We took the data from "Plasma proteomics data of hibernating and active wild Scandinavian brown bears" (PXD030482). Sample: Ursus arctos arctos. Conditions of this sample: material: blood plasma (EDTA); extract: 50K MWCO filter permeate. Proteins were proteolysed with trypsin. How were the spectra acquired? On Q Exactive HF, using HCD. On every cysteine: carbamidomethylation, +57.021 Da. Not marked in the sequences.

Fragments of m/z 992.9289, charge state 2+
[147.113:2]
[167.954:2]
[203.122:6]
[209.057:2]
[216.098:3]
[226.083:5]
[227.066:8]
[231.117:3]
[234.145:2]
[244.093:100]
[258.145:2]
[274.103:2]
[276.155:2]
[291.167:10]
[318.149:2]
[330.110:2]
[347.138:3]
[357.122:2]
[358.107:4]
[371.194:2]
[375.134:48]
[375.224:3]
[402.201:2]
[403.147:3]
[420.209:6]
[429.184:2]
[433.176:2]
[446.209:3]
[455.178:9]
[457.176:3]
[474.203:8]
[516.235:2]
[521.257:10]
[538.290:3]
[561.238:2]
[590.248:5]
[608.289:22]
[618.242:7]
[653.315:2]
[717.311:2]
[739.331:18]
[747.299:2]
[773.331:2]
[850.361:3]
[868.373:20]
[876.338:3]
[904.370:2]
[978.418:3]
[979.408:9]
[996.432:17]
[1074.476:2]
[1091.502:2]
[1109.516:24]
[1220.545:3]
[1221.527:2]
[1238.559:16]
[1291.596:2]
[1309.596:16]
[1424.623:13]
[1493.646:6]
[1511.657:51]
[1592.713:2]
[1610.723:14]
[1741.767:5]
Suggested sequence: DQMVSDAELQEMSTEGSK [0.99]
PTMs: none
Explained intensity: 91%
Backbone bonds with an ion: 16 of 17
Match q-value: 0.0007
Precursor neutral mass: 1983.843 Da
Specificity: one end was not made by the enzyme
Order taken from the database: D1-Q2
Peak annotations:
- y1, 147.113
- int MV-CO, 203.122
- a2, 216.098
- b2-H2O, 226.083
- b2-NH3, 227.066
- int MV, 231.117
- y2, 234.145
- b2, 244.093
- int SDA, 274.103
- y3, 291.167
- int MVS, 318.149
- a3, 347.138
- b3-H2O, 357.122
- b3-NH3, 358.107
- int ELQ, 371.194
- b3, 375.134
- y4-H2O, 402.201
- int SDAE, 403.147
- y4, 420.209
- int MVSD, 433.176
- a4, 446.209
- b4-NH3, 457.176
- b4, 474.203
- y5, 521.257
- b5, 561.238
- y6, 608.289
- y7, 739.331
- b7, 747.299
- y8-H2O, 850.361
- y8, 868.373
- b8, 876.338
- y9-H2O, 978.418
- y9-NH3, 979.408
- y9, 996.432
- y10-H2O, 1091.502
- y10, 1109.516
- y11-H2O, 1220.545
- y11-NH3, 1221.527
- y11, 1238.559
- y12-H2O, 1291.596
- y12, 1309.596
- y13, 1424.623
- y14-H2O, 1493.646
- y14, 1511.657
- y15-H2O, 1592.713
- y15, 1610.723
- y16, 1741.767